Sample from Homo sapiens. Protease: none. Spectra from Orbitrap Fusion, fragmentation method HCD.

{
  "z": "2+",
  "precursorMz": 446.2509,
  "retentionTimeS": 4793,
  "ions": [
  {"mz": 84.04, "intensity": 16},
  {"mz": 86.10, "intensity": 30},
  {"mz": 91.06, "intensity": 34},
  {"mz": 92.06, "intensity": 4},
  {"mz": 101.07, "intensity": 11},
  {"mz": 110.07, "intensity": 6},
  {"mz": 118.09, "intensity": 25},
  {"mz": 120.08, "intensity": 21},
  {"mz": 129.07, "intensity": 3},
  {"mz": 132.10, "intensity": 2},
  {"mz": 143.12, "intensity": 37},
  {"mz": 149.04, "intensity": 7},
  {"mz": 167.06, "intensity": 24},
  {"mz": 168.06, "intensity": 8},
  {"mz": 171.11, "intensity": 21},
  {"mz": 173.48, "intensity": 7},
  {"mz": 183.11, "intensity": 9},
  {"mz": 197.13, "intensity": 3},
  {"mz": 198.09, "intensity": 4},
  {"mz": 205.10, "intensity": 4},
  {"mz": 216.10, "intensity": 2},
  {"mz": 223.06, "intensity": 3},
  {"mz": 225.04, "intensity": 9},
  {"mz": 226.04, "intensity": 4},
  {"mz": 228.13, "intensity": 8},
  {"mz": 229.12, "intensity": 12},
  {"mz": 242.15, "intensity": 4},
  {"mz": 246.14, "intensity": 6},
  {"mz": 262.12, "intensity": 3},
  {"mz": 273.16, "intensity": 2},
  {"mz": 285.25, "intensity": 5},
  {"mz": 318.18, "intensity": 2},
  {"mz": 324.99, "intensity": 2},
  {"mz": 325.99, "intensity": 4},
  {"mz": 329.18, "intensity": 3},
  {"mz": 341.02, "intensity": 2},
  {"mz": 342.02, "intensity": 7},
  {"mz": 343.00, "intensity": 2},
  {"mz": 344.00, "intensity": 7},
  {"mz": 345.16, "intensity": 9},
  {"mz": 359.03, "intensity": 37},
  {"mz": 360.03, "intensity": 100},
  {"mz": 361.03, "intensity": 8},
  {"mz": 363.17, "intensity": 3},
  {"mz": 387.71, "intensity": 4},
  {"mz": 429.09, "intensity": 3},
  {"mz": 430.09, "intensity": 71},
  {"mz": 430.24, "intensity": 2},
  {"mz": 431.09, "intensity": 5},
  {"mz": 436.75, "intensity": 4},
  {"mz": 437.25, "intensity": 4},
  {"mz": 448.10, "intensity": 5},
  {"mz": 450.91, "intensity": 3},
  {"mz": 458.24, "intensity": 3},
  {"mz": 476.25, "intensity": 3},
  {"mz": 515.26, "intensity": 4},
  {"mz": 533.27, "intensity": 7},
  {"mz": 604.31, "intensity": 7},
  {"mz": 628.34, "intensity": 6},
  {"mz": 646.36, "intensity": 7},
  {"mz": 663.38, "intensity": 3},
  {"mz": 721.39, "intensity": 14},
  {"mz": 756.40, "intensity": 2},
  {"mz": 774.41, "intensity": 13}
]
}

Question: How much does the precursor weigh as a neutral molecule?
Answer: 890.487 Da, found by subtracting 1.00728 from the m/z and multiplying the difference by 2.

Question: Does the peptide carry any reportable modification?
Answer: None to report.

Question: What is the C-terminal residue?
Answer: That is valine (V).

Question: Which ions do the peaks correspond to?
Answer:
118.09,y1
246.14,y2
721.39,y7
171.11,b2
318.18,b3
533.27,b6
646.36,b7
774.41,b8
228.13,y2-H2O
229.12,y2-NH3
515.26,b6-H2O
628.34,b7-H2O
756.40,b8-H2O
143.12,a2
198.09,int GGT-H2O
216.10,int GGT
262.12,int FGG
329.18,int GGTL
363.17,int FGGT
84.04,imm Q-NH3
86.10,imm L/I
101.07,imm Q
120.08,imm F

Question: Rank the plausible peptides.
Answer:
  AVFGGTLQV [0.98]